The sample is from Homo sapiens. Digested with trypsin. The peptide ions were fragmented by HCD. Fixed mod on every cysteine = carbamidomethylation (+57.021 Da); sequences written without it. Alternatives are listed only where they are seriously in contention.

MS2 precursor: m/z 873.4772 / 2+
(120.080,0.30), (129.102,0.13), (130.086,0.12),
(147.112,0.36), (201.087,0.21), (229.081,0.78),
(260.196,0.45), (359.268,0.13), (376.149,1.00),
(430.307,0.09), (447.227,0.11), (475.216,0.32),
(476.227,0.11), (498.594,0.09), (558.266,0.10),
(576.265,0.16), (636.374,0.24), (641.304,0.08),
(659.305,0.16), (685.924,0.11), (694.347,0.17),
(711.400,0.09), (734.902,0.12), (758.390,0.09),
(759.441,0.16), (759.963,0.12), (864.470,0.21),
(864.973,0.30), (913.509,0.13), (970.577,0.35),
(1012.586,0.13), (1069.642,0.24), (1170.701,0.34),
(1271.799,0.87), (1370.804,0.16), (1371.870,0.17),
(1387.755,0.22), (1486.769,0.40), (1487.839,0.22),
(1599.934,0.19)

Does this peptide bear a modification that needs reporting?
Yes, namely acetylation on the N-terminus.

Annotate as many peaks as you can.
147.112,y1
260.196,y2
359.268,y3
430.307,y4
970.577,y9
1069.642,y10
1170.701,y11
636.374,y12^2+
1370.804,y13
759.441,y14^2+
229.081,b2
376.149,b3
475.216,b4
576.265,b5
694.347,b13^2+
1486.769,b14
129.102,y1-18
130.086,y1-17
659.305,b6-18
201.087,a2
864.470,prec-18^2+
864.973,prec-17^2+
120.080,imm(F)

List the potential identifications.
(+42.01)-GEFVTTVQQRGAAVIK (99%)

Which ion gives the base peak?
The peak at m/z 376.149 is the ion b3, which here means the first 3 residues (GEF), charge 1+.

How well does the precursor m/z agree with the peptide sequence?
theoretical_mz=873.4809; error=-4.2 ppm.

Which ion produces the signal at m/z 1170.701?
The signal at m/z 1170.701 is annotated y11: the last 11 residues (TVQQRGAAVIK), charge 1+.